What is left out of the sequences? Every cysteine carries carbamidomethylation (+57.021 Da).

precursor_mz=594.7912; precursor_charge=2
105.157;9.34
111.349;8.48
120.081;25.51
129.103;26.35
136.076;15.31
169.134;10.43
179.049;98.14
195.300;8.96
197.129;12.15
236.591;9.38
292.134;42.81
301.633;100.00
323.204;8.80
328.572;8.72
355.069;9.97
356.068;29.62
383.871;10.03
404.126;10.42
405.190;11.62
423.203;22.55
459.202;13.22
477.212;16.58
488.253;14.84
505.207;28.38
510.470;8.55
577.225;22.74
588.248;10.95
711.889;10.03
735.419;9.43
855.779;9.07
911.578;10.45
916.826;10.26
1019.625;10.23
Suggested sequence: NCELALPVIC
Estimated confidence: almost certain
PTMs: only the fixed ones
Formula: C50H85N13O16S2
Backbone bonds with an ion: 5 of 9
Measured neutral mass: 1187.568 Da
Specificity: one end was not made by the enzyme
Fragment assignments: y1 (179.049), y2 (292.134), b3 (404.126), y4 (488.253), b5 (588.248)

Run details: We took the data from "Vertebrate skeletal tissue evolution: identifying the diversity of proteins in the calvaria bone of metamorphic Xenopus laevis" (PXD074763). Sample organism: Xenopus laevis. Sample details: material: calvaria bone (frontoparietal); time: stage NF60 (metamorphic tadpole). The protease here was trypsin. Which instrument? Q Exactive HF-X. The software merged each recognised isotope cluster into one peak at charge 1.